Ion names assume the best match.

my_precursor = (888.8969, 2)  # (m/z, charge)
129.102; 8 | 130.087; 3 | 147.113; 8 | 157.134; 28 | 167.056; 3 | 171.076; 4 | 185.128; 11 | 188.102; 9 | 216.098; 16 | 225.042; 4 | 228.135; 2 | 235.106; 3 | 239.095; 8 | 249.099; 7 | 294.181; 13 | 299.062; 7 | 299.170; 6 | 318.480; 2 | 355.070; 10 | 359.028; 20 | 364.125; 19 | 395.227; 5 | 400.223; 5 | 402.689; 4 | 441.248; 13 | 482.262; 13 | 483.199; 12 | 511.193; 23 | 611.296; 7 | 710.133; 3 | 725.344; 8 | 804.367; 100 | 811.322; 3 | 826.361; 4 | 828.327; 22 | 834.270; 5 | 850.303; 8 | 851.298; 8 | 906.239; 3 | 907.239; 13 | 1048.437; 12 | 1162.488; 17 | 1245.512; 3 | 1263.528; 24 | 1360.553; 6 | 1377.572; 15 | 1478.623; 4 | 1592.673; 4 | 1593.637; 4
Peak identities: y_1 +K 147.11 | y_2 +F 294.18 | y_3 +T 395.23 | y_4 +S 482.26 | y_5 +E 611.30 | y_6 +N 725.34 | y_8 +C(+57.02)Y 1048.44 | y_9 +N 1162.49 | y_10 +T 1263.53 | y_11 +N 1377.57 | y_12 +T 1478.62 | y_13 +N 1592.67 | b_2 +AI 185.13 | b_3 +N 299.17 | b_4 +T 400.22 | y_1-H2O 129.10 | y_1-NH3 130.09 | y_10-H2O 1245.51 | y_11-NH3 1360.55 | a_2 157.13
Peptide call: AINTNTNC(+57.02)YNESTFK, confident
PTMs: carbamidomethylation on C8
Formula: C74H113N21O28S
Calculated monoisotopic mass: 1775.7785 Da
Share of listed intensity explained: 37%
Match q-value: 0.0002
Protein: PKD domain containing protein (Fjoh_1123, A5FKW5)
Neutral mass: 1775.779 Da

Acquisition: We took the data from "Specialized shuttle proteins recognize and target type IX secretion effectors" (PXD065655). Taxon: Flavobacterium johnsoniae. Conditions of this sample: strain: CJ1827 (streptomycin-resistant derivative of ATCC 17061); material: cell lysate; medium: Casitone Yeast Extract (CYE); extract: anti-GFP co-immunoprecipitation after DSSO cross-linking. Digestion protease: trypsin. The experiment used Q Exactive Plus as its mass spectrometer. Fragment m/z values are singly charged equivalents where a charge could be assigned, and as recorded otherwise.